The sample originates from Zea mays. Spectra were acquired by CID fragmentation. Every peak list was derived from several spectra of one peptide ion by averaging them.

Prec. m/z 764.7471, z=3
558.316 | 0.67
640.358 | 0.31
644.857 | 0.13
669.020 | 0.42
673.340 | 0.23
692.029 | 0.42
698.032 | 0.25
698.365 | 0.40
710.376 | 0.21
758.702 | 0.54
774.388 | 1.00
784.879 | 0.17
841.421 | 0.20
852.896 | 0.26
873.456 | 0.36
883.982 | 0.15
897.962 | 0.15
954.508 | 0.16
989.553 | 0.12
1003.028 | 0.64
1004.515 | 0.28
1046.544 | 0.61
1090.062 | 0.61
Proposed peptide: ISSPLLILHGAADMVTDPQVSK, 0.99
Modified residues: none
Chemical formula: C101H170N26O32S
Backbone bonds with an ion: 12 of 21
Matched peaks: {"y5": 558.316, "b13²⁺": 644.857, "y19³⁺": 669.020, "y6": 673.340, "y20³⁺": 698.032, "y20³⁺ M+1": 698.365, "b14²⁺": 710.376, "y7": 774.388, "y15²⁺": 784.879, "y16²⁺": 841.421, "y8": 873.456, "y17²⁺": 897.962, "y18²⁺": 954.508, "y19²⁺": 1003.028, "y20²⁺": 1046.544, "y21²⁺": 1090.062}